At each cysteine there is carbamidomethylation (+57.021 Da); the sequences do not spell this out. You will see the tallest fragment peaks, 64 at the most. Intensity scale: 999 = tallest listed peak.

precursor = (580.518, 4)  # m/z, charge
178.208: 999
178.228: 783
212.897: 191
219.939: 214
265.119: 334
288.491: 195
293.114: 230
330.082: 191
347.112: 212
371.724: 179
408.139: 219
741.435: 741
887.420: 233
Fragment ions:
741.44: y5
293.11: b2
408.14: b3
265.12: a2
Match: YEDICPSTHNM(+15.99)DVPNIK(+114.04)R
Conf.: 60%
Other candidates: none
Observed mass: 2318.043 Da

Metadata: Sample origin: Homo sapiens. Digested with trypsin. Acquisition details: instrument Orbitrap Fusion Lumos, fragmentation HCD.